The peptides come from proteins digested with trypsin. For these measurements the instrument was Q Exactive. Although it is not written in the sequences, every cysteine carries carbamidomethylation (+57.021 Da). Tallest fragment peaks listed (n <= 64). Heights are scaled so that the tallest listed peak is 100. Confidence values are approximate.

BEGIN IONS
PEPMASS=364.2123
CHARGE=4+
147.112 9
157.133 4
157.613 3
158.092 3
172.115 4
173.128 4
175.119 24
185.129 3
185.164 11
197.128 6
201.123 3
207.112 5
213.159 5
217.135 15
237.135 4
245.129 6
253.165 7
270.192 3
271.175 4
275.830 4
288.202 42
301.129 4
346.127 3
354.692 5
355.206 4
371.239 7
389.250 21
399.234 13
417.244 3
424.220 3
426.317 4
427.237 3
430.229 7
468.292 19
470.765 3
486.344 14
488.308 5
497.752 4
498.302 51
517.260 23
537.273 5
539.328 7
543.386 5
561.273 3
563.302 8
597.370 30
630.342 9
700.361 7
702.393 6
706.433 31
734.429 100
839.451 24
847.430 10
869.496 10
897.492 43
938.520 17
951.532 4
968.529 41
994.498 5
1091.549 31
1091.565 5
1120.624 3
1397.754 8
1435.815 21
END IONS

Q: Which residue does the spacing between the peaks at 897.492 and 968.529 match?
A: gap=71.037; residue=alanine (A); residue mass=71.037

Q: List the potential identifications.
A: LRLDVHYAPTIR (high, 99%)

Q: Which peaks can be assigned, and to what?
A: [(158.092, "y1-NH3"), (175.119, "y1"), (237.135, "VH internal"), (253.165, "b2-NH3"), (270.192, "b2"), (271.175, "y2-NH3"), (288.202, "y2"), (301.129, "HY internal"), (371.239, "y3-H2O"), (389.250, "y3"), (468.292, "y4-H2O"), (498.302, "b4"), (539.328, "y5-H2O"), (597.370, "b5"), (702.393, "y6-H2O"), (706.433, "a6"), (734.429, "b6"), (839.451, "y7-H2O"), (869.496, "a7"), (897.492, "b7"), (938.520, "y8-H2O"), (968.529, "b8")]

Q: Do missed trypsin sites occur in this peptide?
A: Missed cleavage count: 1; located after R2.